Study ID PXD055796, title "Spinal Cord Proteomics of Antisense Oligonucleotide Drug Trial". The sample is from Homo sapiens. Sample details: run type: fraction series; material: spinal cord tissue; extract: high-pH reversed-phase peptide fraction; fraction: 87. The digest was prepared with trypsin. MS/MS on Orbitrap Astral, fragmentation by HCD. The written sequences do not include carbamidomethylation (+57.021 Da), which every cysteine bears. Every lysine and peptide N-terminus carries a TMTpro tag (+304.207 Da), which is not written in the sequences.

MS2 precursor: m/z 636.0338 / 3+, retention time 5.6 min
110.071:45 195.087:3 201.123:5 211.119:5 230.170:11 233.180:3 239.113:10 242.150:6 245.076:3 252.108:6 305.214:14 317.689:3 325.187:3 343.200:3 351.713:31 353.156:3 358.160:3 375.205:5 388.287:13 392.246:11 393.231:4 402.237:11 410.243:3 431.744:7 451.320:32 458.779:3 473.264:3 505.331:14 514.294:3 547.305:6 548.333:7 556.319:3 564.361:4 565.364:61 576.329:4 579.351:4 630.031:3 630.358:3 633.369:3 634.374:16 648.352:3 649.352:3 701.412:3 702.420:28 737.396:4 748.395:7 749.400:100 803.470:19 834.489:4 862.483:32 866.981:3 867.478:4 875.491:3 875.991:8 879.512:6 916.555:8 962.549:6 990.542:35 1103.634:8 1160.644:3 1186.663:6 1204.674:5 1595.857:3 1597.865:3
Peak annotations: 451.320 y1 +K; 565.364 y2 +N; 702.420 y3 +H; 351.713 y3(2+); 803.470 y4 +T; 402.237 y4(2+); 916.555 y5 +L; 458.779 y5(2+); 579.351 y7(2+) +LQ; 392.246 b1 +S; 505.331 b2 +L; 634.374 b3 +E; 749.400 b4 +D; 862.483 b5 +L; 990.542 b6 +Q; 1103.634 b7 +L; 1204.674 b8 +T; 548.333 y2-17; 343.200 y3-17(2+); 393.231 y4-18(2+); 514.294 y6-17(2+); 1186.663 b8-18; 834.489 a5; 962.549 a6; 630.031 precursor-18(3+); 630.358 precursor-17(3+); 211.119 TH-28 internal; 239.113 TH internal; 242.150 LQ internal; 245.076 ED internal; 252.108 HN internal; 353.156 THN internal; 358.160 LED internal; 110.071 immonium H; 305.214 cleaved tag
Candidate sequences: {"SLEDLQLTHNK": "99%"}
PTMs: only the fixed ones
Chemical formula: C71[13C]14H142N18[15N]4O26
Monoisotopic mass: 1905.0817 Da
Precursor mass error: -1.1 ppm
Cleavages seen: 10 of 10
Source protein: Lumican (LUM, P51884)
Protein positions: 138-148
Organism: Homo sapiens
Stretches of unproven order: none